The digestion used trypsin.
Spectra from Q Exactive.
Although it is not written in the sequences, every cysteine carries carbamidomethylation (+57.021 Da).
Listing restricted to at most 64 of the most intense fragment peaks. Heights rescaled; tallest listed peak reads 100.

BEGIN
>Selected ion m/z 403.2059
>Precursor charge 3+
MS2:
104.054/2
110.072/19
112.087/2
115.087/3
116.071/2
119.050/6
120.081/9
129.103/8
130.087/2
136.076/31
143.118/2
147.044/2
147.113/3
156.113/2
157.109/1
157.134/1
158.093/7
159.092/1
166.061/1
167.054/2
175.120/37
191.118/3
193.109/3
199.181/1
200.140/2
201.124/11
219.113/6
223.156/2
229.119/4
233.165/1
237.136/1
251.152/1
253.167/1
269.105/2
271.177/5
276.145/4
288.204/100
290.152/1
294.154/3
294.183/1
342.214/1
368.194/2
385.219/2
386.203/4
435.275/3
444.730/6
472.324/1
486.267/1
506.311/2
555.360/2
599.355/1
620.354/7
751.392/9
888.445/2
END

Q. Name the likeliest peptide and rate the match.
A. YGVHMNAFIR, 99%

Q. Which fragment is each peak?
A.
175.120	y1
288.204	y2
435.275	y3
506.311	y4
620.354	y5
751.392	y6
888.445	y7
444.730	y7++
157.109	y1-H2O
158.093	y1-NH3
271.177	y2-NH3
191.118	internal AF-CO
219.113	internal AF
237.136	internal VH
104.054	immonium M
110.072	immonium H
112.087	immonium R-NH3
120.081	immonium F
136.076	immonium Y

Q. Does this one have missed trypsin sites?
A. Zero missed sites.

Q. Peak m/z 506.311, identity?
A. The peak at m/z 506.311 comes from y4, that is, the last 4 residues (AFIR), charge 1+.

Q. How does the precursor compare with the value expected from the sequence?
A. The theoretical m/z is 403.2062, which gives an error of -0.8 ppm.

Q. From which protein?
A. Thiamine pyrophosphokinase (NCU08029, Q7SAL2), residues 149 to 158.